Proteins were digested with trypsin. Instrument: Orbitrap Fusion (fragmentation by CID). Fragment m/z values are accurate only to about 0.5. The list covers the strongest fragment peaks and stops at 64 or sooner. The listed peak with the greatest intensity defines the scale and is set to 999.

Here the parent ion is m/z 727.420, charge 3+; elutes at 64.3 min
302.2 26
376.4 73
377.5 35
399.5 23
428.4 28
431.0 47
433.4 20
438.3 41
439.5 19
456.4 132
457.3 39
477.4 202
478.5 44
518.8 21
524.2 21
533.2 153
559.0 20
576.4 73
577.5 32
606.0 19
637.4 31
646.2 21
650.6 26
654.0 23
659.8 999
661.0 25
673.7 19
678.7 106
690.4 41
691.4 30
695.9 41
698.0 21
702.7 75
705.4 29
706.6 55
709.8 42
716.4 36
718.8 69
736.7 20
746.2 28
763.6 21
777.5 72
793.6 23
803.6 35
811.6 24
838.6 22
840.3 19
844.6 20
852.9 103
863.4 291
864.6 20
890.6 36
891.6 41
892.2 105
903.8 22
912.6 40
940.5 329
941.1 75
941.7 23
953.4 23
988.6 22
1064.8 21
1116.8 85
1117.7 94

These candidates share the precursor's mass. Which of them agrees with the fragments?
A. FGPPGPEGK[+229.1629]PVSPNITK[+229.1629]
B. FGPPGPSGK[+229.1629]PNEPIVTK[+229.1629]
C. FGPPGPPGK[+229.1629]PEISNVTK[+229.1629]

C

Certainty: 99%
Labelled peaks: b3 at 302.2, y1 at 376.4, b5-H2O at 438.3, b5 at 456.4, b5 13C at 457.3, y2 at 477.4, y2 13C at 478.5, b9++ at 533.2, y3 at 576.4, y3 13C at 577.5, b7 at 650.6, y15+++ at 659.8, y16+++ at 678.7, y4 at 690.4, b13++ at 746.2, y5 at 777.5, b15++ at 852.9, y12++ at 863.4, y6 at 890.6, y13++ at 891.6, y14++ at 940.5, b9 at 1064.8, y8 at 1116.8